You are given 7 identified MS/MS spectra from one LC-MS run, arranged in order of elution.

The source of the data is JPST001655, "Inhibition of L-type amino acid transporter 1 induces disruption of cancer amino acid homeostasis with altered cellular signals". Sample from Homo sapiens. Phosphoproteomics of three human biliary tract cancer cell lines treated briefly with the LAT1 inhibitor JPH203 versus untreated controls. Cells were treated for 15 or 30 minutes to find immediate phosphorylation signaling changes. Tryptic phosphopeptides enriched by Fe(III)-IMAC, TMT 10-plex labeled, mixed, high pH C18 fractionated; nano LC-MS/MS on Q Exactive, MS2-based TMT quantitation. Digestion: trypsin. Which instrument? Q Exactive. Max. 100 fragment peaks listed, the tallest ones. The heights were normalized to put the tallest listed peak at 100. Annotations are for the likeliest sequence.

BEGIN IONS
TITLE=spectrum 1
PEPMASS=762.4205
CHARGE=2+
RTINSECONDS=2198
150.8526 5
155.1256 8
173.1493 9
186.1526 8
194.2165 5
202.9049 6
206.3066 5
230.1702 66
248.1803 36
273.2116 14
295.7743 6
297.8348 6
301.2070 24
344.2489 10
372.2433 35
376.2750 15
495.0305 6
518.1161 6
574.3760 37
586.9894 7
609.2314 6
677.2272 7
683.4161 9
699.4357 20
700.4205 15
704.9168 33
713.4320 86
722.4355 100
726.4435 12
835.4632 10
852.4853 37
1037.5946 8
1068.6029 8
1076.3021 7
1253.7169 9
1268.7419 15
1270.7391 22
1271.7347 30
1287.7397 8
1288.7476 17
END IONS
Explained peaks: 376.2750: y1 | 574.3760: y3 | 301.2070: b1 | 372.2433: b2 | 726.4435: b5 | 700.4205: y5-H3PO4 | 852.4853: b7-H3PO4 | 273.2116: a1 | 344.2489: a2 | 713.4320: parent-H3PO4^2 | 230.1702: whole tag
Hits:
1) [+229.1629]-AAPTRGS[+79.9663]PTK[+229.1629] (prob. 99%)

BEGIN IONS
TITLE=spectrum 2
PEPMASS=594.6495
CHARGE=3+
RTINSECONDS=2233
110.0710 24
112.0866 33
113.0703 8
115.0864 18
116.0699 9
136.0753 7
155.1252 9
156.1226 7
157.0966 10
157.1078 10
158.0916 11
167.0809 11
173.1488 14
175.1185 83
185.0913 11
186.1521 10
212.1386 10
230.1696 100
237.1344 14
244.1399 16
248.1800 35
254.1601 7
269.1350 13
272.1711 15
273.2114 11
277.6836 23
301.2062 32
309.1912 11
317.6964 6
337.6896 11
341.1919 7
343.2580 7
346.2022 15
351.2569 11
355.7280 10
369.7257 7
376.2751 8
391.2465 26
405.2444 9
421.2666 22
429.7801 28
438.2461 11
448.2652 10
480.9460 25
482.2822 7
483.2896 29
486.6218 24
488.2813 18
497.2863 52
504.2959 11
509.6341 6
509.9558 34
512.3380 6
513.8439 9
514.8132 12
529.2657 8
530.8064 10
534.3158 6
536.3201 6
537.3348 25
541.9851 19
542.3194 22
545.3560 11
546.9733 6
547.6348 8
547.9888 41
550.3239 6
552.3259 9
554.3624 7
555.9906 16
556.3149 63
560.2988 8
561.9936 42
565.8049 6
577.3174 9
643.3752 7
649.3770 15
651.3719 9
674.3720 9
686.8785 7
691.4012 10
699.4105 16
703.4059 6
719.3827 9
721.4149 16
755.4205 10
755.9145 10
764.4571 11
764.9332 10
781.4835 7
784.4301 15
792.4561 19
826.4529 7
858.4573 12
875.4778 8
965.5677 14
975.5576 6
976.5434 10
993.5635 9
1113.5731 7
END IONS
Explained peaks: 175.1185: y1 | 301.2062: b1 | 554.3624: b3 | 277.6836: b3^2 | 369.7257: b5^2 | 405.2444: b6^2 | 993.5635: b8 | 497.2863: b8^2 | 157.1078: y1-H2O | 158.0916: y1-NH3 | 244.1399: y2-H3PO4 | 691.4012: y6-H3PO4 | 346.2022: y6-H3PO4^2 | 875.4778: y8-H3PO4 | 438.2461: y8-H3PO4^2 | 565.8049: y11-H3PO4^2 | 537.3348: b3-NH3 | 317.6964: b4-NH3^2 | 721.4149: b5-NH3 | 792.4561: b6-NH3 | 975.5576: b8-H2O | 976.5434: b8-NH3 | 488.2813: b8-H2O^2 | 755.4205: b13-H3PO4^2 | 273.2114: a1 | 965.5677: a8 | 561.9936: parent-H3PO4^3 | 341.1919: internal RPS | 448.2652: internal PPPR | 112.0866: Imm-R-NH3 | 230.1696: whole tag
Hits:
1) [+229.1629]-APRPSAPSPPPRS[+79.9663]R (prob. 99%)

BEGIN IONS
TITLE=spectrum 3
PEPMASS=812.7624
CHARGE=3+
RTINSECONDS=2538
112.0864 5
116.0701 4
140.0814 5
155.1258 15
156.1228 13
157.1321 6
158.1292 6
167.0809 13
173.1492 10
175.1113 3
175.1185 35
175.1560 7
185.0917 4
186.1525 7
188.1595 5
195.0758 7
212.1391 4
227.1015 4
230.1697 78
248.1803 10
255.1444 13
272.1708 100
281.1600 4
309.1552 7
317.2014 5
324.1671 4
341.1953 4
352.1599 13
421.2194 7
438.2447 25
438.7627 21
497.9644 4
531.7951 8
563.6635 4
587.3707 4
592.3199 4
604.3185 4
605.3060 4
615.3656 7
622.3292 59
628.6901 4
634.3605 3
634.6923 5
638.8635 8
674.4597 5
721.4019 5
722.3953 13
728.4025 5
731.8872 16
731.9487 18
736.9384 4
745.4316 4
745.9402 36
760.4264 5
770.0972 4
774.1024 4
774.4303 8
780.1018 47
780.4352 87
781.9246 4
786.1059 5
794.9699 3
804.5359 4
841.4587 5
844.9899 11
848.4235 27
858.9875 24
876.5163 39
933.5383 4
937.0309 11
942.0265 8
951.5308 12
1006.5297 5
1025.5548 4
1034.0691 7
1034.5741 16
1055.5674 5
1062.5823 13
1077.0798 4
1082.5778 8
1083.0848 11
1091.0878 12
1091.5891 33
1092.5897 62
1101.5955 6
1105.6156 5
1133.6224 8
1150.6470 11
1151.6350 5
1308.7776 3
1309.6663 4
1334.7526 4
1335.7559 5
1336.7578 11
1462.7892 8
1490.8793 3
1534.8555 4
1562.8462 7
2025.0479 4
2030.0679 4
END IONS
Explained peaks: 175.1185: y1 | 272.1708: y2 | 317.2014: b1 | 674.4597: b2 | 876.5163: b4 | 438.7627: b4^2 | 933.5383: b5 | 1062.5823: b6 | 531.7951: b6^2 | 1133.6224: b7 | 1490.8793: b8 | 745.9402: b8^2 | 858.9875: b10^2 | 255.1444: y2-NH3 | 341.1953: y3-H3PO4 | 438.2447: y4-H3PO4 | 622.3292: y6-H3PO4 | 848.4235: y8-H3PO4 | 638.8635: y10-H3PO4^2 | 1462.7892: y12-H3PO4 | 731.8872: y12-H3PO4^2 | 736.9384: b8-H2O^2 | 942.0265: b12-H2O^2 | 1034.0691: b14-H3PO4^2 | 1105.6156: a7 | 780.1018: parent-H3PO4^3 | 167.0809: internal PS-H2O | 185.0917: internal PS | 227.1015: internal PE | 615.3656: internal GEAK[+229.1629] | 112.0864: Imm-R-NH3 | 230.1697: whole tag | 780.4352: parent-H3PO4^3+i
Hits:
1) [+229.1629]-SK[+229.1629]SDGEAK[+229.1629]PEPSPS[+79.9663]PR (prob. 95%)
2) [+229.1629]-SK[+229.1629]SDGEAK[+229.1629]PEPS[+79.9663]PSPR (prob. 5%)
Same sequence; the site is what is uncertain.

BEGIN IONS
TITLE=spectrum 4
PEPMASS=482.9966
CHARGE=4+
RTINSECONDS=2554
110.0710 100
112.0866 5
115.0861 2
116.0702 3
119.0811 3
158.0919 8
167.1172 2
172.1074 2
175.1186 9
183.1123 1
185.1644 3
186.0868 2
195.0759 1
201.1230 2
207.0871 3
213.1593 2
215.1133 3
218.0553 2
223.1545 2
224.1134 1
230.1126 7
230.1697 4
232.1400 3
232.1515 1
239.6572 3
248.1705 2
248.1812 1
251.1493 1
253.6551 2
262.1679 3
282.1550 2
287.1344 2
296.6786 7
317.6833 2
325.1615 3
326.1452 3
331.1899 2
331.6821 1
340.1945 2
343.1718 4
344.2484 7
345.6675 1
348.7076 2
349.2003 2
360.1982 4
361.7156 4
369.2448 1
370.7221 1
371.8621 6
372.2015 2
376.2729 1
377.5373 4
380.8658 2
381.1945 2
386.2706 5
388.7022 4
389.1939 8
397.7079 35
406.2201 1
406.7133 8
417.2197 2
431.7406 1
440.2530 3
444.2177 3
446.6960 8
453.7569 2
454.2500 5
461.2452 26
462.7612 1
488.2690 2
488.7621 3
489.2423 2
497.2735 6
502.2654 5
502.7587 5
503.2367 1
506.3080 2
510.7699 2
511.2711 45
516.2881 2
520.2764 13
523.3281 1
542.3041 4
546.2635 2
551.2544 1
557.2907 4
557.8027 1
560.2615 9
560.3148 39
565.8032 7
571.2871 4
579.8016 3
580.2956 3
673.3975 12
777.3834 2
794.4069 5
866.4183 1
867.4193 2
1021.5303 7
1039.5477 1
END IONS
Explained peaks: 175.1186: y1 | 232.1400: y2 | 360.1982: y3 | 461.2452: y4 | 560.3148: y5 | 673.3975: y6 | 386.2706: b1 | 523.3281: b2 | 262.1679: b2^2 | 345.6675: b3^2 | 446.6960: b5^2 | 503.2367: b6^2 | 560.2615: b7^2 | 158.0919: y1-NH3 | 215.1133: y2-NH3 | 343.1718: y3-NH3 | 444.2177: y4-NH3 | 542.3041: y5-H2O | 506.3080: b2-NH3 | 253.6551: b2-NH3^2 | 296.6786: b3-H3PO4^2 | 340.1945: b4-H3PO4^2 | 794.4069: b5-H3PO4 | 397.7079: b5-H3PO4^2 | 454.2500: b6-H3PO4^2 | 1021.5303: b7-H3PO4 | 511.2711: b7-H3PO4^2 | 551.2544: b7-H2O^2 | 579.8016: b8-H3PO4^2 | 183.1123: internal VT-H2O | 185.1644: internal LV-CO | 186.0868: internal QG | 201.1230: internal VT | 213.1593: internal LV | 223.1545: internal HL-CO | 230.1126: internal TQ | 251.1493: internal HL | 287.1344: internal TQG | 110.0710: Imm-H | 112.0866: Imm-R-NH3 | 230.1697: whole tag
Hits:
1) [+229.1629]-RHS[+79.9663]SDINHLVTQGR (prob. 95%)

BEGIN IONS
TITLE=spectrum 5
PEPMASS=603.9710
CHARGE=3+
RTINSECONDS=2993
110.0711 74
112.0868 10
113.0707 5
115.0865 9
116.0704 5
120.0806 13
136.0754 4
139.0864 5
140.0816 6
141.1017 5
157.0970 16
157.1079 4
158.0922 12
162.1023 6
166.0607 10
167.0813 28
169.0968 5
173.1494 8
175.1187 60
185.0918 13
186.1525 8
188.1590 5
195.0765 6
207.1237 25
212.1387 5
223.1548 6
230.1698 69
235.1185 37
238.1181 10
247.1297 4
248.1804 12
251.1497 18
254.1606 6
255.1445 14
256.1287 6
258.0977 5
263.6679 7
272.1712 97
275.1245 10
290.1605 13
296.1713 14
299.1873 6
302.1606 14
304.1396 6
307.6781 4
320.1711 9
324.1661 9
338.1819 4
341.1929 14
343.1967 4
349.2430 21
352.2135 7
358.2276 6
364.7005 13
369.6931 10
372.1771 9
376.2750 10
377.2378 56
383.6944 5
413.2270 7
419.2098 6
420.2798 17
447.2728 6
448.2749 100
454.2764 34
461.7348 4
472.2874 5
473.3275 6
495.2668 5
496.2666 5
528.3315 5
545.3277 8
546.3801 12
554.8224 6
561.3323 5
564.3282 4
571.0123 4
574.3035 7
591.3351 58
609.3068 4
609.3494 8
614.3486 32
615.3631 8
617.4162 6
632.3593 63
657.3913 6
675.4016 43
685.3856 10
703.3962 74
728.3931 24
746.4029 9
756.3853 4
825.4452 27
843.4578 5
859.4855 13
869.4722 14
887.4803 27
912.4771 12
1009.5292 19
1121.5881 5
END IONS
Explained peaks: 175.1187: y1 | 272.1712: y2 | 377.2378: b1 | 448.2749: b2 | 545.3277: b3 | 632.3593: b4 | 703.3962: b5 | 887.4803: b7 | 1121.5881: b9 | 157.1079: y1-H2O | 158.0922: y1-NH3 | 254.1606: y2-H2O | 255.1445: y2-NH3 | 341.1929: y3-H3PO4 | 454.2764: y4-H3PO4 | 591.3351: y5-H3PO4 | 296.1713: y5-H3PO4^2 | 728.3931: y6-H3PO4 | 364.7005: y6-H3PO4^2 | 825.4452: y7-H3PO4 | 413.2270: y7-H3PO4^2 | 912.4771: y8-H3PO4 | 1009.5292: y9-H3PO4 | 614.3486: b4-H2O | 685.3856: b5-H2O | 869.4722: b7-H2O | 349.2430: a1 | 420.2798: a2 | 675.4016: a5 | 859.4855: a7 | 141.1017: internal AP-CO | 157.0970: internal PS-CO | 167.0813: internal PS-H2O | 169.0968: internal AP | 185.0918: internal PS | 207.1237: internal PH-CO | 223.1548: internal HI-CO | 235.1185: internal PH | 238.1181: internal APS-H2O | 247.1297: internal HH-CO | 251.1497: internal HI | 256.1287: internal APS | 275.1245: internal HH | 372.1771: internal PHH | 110.0711: Imm-H | 112.0868: Imm-R-NH3 | 120.0806: Imm-F | 230.1698: whole tag
Hits:
1) [+229.1629]-FAPSAPSPHHIS[+79.9663]PR (prob. 99%)

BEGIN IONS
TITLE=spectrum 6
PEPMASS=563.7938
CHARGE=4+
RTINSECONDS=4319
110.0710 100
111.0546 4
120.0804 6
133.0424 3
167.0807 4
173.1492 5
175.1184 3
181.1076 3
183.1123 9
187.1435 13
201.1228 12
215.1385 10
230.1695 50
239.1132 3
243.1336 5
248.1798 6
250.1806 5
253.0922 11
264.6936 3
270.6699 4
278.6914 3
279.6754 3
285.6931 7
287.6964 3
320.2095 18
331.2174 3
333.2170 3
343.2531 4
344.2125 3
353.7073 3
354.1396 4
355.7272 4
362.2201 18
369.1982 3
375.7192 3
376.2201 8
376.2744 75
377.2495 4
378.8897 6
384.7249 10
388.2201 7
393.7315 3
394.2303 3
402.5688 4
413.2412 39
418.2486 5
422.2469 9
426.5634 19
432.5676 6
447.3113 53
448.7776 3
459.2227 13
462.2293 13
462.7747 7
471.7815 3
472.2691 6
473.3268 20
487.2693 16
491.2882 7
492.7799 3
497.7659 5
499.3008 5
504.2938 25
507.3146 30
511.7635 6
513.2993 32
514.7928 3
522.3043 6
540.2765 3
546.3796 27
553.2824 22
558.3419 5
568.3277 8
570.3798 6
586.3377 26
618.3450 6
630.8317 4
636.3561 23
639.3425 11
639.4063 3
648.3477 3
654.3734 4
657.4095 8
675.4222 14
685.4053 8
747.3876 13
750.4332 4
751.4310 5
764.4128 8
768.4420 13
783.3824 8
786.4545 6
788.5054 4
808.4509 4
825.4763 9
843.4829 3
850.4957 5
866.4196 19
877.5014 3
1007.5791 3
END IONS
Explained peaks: 376.2744: y1 | 507.3146: y2 | 636.3561: y3 | 764.4128: y4 | 877.5014: y5 | 343.2531: b1 | 250.1806: b2^2 | 278.6914: b3^2 | 369.1982: b4^2 | 462.2293: b6^2 | 511.7635: b7^2 | 459.2227: b10^3 | 618.3450: y3-H2O | 747.3876: y4-NH3 | 639.4063: b4-H3PO4 | 320.2095: b4-H3PO4^2 | 355.7272: b5-H3PO4^2 | 825.4763: b6-H3PO4 | 413.2412: b6-H3PO4^2 | 462.7747: b7-H3PO4^2 | 513.2993: b8-H3PO4^2 | 553.2824: b8-H2O^2 | 639.3425: b10-H3PO4^2 | 183.1123: internal VT-H2O | 201.1228: internal VT | 239.1132: internal TH | 253.0922: internal HD | 354.1396: internal THD | 110.0710: Imm-H | 230.1695: whole tag
Hits:
1) [+229.1629]-LRGT[+79.9663]ADVTHDLQEMK[+229.1629] (prob. 99%)

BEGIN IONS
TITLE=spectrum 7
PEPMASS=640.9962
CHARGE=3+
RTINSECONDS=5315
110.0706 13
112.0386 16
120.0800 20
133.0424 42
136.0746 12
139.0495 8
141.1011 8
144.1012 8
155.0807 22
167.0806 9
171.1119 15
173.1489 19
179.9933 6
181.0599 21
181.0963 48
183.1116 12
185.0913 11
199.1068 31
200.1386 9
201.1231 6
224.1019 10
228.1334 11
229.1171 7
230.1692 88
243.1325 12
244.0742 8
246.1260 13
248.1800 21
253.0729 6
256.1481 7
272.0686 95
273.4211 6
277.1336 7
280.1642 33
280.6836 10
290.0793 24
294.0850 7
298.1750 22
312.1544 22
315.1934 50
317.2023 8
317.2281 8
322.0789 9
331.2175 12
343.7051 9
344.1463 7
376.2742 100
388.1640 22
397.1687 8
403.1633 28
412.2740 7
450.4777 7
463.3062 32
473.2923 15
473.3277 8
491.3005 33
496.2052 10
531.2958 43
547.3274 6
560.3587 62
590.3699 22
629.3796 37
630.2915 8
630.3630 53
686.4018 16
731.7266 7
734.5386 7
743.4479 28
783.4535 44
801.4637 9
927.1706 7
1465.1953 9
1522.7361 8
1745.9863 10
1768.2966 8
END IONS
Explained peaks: 376.2742: y1 | 463.3062: y2 | 560.3587: y3 | 280.6836: y3^2 | 290.0793: b2 | 403.1633: b3 | 630.2915: b5 | 629.3796: y4-H3PO4 | 315.1934: y4-H3PO4^2 | 686.4018: y5-H3PO4 | 343.7051: y5-H3PO4^2 | 783.4535: y6-H3PO4 | 272.0686: b2-H2O | 280.1642: internal PTV-H2O | 298.1750: internal PTV | 322.0789: internal PGS[+79.9663] | 388.1640: internal C[+57.0215]IN | 133.0424: Imm-C(cam) | 230.1692: whole tag
Hits:
1) [+42.0106]-SC[+57.0215]INLPTVLPGS[+79.9663]PSK[+229.1629] (prob. 99%)